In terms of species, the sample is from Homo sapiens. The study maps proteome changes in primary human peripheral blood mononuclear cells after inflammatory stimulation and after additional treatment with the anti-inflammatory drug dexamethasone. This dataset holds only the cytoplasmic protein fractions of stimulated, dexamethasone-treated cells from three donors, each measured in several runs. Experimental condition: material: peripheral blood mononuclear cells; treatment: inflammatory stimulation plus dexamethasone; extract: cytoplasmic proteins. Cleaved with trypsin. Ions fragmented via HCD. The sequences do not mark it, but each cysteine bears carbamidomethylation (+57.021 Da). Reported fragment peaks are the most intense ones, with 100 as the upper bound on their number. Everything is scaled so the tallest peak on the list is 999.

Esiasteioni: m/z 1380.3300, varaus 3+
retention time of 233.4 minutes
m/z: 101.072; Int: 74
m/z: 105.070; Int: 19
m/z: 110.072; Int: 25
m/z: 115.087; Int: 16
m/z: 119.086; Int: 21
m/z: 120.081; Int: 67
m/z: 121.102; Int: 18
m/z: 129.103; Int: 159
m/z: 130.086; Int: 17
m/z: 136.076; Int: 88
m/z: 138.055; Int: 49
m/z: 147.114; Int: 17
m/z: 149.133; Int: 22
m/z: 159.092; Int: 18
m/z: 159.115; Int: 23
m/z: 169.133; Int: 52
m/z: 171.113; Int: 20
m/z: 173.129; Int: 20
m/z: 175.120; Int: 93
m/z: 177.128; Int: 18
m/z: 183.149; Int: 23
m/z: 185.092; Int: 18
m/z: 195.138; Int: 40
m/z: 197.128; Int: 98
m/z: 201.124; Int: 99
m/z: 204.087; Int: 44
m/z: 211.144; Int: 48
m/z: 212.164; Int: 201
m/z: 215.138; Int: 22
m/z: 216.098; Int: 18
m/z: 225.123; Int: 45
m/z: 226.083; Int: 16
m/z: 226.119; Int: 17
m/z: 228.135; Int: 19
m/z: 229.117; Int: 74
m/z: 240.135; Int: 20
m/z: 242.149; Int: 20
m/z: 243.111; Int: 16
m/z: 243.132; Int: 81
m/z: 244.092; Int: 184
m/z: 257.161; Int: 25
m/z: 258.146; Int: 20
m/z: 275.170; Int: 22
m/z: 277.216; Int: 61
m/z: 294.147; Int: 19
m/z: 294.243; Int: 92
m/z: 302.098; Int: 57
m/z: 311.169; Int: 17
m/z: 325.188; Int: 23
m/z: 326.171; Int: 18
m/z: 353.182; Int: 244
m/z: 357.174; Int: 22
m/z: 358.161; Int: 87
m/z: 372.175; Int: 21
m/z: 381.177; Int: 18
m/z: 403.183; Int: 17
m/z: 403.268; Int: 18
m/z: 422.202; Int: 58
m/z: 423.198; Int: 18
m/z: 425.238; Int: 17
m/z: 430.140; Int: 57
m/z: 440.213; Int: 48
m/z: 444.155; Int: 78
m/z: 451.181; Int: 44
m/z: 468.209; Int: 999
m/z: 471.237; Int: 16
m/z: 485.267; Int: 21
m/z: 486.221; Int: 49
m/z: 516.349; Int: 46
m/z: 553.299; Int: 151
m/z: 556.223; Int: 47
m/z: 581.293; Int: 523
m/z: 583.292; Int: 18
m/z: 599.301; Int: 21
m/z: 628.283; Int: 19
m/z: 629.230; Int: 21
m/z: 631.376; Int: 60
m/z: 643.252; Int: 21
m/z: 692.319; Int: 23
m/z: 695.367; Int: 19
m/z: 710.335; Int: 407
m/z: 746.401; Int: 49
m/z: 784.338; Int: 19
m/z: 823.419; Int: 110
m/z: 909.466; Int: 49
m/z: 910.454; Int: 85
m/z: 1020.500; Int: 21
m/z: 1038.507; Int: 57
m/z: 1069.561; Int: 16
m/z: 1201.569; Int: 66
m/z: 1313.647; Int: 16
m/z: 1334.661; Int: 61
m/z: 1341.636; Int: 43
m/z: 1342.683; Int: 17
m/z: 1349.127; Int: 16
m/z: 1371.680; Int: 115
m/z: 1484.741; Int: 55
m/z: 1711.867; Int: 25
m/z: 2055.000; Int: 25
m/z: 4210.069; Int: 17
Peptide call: Q[Deamidated]IQDLELSSVEVDPCGDAQAAAEGAVLGLYEYDDLKQK
ID confidence: 90%
Error: +2.5 ppm
Backbone bonds with an ion: 17 of 37
Protein's organism: Homo sapiens
Order taken from the database: Q1-I2, Q3-D4, E6-V12, P14-E23, G24-V26, G28-L29
Peak labels:
101.072: Q immonium
129.103: y(1)-H2O
130.086: y(1)-NH3
136.076: Y immonium
147.114: y(1)
171.113: internal-AV
173.129: internal-LS-CO
201.124: internal-LS
215.138: a(2)
216.098: internal-QD-CO
225.123: b(2)-H2O
228.135: internal-GAV
229.117: internal-DL
242.149: internal-IQ
243.132: b(2)
244.092: internal-QD
257.161: y(2)-H2O
258.146: y(2)-NH3
275.170: y(2)
353.182: b(3)-H2O
357.174: internal-IQD
358.161: internal-DLE
403.183: internal-SSVE
403.268: y(3)
430.140: internal-DPCG
468.209: b(4)-H2O
485.267: internal-DLKQ
486.221: b(4)
516.349: y(4)
581.293: b(5)-H2O
599.301: b(5)
629.230: internal-PCGDAQ
631.376: y(5)
710.335: b(6)-H2O
746.401: y(6)
823.419: b(7)-H2O
909.466: y(7)
910.454: b(8)-H2O
1020.500: y(8)-H2O
1038.507: y(8)
1201.569: y(9)
1341.636: y(25)++
1342.683: b(12)
1371.680: y(11)
1484.741: y(12)
1711.867: y(15)